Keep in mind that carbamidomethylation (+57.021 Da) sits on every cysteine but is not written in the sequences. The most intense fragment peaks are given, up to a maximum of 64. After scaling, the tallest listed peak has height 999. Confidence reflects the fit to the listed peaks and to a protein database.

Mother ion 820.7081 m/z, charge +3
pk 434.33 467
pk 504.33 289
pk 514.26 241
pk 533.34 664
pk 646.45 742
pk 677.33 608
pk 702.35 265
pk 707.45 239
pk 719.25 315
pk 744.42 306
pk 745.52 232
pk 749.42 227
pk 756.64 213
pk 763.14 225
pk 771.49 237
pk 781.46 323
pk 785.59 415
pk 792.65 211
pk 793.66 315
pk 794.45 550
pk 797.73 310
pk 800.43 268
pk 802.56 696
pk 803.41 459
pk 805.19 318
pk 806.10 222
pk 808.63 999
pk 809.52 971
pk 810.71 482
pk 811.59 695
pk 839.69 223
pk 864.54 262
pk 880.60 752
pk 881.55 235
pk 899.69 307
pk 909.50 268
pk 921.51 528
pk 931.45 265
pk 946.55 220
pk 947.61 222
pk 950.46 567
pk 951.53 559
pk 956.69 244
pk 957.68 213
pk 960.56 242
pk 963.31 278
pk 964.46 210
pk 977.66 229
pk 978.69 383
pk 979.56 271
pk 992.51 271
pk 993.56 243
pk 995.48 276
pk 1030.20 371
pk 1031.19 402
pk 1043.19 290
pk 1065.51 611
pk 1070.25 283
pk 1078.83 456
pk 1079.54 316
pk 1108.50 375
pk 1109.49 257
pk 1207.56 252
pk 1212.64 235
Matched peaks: 1078.83 (y18++) | 781.46 (y6) | 504.33 (y4) | 909.50 (y7)
Proposed sequence: GFVADDEPVEESLYQNYSNQR
Match probability: 60%
Other possibilities: another sequence or form [40%]
Neutral mass: 2459.102 Da

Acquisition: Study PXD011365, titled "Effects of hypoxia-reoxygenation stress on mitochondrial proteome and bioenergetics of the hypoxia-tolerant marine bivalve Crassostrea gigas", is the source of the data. The sample was prepared from Magallana gigas. Experimental condition: material: gill mitochondria; extract: phosphoprotein-enriched mitochondrial proteins. Protein cleavage by trypsin. Method used for fragmentation: CID. Fragments were measured at unit resolution, so match them within 0.5 m/z.